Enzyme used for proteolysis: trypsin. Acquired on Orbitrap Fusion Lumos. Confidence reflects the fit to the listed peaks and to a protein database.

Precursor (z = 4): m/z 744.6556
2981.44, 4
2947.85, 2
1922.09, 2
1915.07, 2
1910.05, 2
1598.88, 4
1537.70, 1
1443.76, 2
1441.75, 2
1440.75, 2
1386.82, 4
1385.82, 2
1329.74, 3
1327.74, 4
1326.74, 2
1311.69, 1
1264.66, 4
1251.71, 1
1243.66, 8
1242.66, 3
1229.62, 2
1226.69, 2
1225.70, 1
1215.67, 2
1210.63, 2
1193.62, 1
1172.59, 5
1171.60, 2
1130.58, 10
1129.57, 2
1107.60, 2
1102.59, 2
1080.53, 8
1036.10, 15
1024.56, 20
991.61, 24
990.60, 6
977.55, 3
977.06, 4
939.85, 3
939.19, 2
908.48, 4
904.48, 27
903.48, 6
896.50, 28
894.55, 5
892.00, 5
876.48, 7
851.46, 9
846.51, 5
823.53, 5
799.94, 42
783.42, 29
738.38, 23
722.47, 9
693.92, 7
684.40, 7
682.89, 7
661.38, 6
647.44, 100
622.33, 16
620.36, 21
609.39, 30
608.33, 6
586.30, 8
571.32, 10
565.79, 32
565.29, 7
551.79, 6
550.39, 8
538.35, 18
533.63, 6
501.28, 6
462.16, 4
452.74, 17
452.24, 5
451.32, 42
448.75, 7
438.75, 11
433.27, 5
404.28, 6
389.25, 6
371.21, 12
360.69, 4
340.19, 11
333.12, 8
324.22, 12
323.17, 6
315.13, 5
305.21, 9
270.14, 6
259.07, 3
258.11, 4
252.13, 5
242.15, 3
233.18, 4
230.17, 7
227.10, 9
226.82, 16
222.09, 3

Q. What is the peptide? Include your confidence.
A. (tmtpro)-MGSTGIGN(deam)GIAIPHGK(tmtpro)LEEDTLR 0.95

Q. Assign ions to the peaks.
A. {"305.21": "tag ion", "389.25": "y_3", "501.28": "y_10+++", "533.63": "y_11+++", "682.89": "y_9++", "738.38": "b_5", "799.94": "y_11++", "851.46": "b_6", "892.00": "y_13++", "908.48": "b_7", "977.06": "y_15++", "1080.53": "b_9", "1193.62": "b_10", "1264.66": "b_11", "1598.88": "y_11"}